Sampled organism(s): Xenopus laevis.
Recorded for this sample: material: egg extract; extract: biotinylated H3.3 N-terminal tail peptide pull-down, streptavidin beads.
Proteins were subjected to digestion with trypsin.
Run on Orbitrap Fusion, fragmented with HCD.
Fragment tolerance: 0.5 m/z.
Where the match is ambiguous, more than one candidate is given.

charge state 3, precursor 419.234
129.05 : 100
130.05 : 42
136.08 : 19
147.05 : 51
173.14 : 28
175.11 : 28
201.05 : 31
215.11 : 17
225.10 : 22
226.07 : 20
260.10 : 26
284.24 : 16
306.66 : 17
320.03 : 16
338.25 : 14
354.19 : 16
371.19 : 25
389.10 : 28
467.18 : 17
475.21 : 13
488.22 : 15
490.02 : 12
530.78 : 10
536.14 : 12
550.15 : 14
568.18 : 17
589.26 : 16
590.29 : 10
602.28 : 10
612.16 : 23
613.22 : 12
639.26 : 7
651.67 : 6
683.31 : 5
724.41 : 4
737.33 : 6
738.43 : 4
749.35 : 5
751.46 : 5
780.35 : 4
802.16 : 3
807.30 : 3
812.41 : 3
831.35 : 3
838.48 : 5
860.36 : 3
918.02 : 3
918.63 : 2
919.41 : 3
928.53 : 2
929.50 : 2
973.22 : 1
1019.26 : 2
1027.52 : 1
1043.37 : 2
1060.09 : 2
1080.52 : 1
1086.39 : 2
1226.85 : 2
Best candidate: LSHETVTVELK
Estimated confidence: confident
Alternatives: -
PTMs: none
Calculated mass: 1254.6820 Da
Protein's organism: Xenopus laevis
Residues the ladder does not order: L1-S2
Fragment assignments:
m/z 129.05: y1-H2O
m/z 147.05: y1
m/z 173.14: a2
m/z 201.05: b2
m/z 260.10: y2
m/z 320.03: b3-H2O
m/z 338.25: b3
m/z 371.19: y3-H2O
m/z 389.10: y3
m/z 467.18: b4
m/z 488.22: y4
m/z 550.15: b5-H2O
m/z 568.18: b5
m/z 589.26: y5